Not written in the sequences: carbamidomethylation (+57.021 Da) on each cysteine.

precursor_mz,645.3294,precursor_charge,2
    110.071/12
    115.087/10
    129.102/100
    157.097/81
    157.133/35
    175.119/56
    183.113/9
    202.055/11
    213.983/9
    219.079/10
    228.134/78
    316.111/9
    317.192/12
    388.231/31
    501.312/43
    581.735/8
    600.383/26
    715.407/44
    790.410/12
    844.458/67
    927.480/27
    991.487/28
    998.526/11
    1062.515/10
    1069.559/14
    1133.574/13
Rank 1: GVAAM(ox)EDVLAAAR
Match confidence: almost certain
Modifications: oxidation on M5; Elemental formula: C53H92N16O19S; Error: -0.2 ppm; Backbone bonds with an ion: 10 of 12; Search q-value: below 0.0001; Neutral mass: 1288.644 Da; Residues the ladder does not order: G1-V2
Fragment annotation:
129.102  a2+
157.097  b2+
175.119  y1+
219.079  AM(ox) internal
228.134  b3+
317.192  y3+
388.231  y4+
501.312  y5+
600.383  y6+
715.407  y7+
844.458  y8+
991.487  y9+
998.526  y10-CH4SO+
1062.515  y10+
1069.559  y11-CH4SO+
1133.574  y11+

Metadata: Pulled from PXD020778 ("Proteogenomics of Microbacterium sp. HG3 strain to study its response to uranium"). Origin (species): Microbacterium sp. Sample conditions: strain: HG3. Protein cleavage by trypsin. The instrument in this experiment was Q Exactive HF.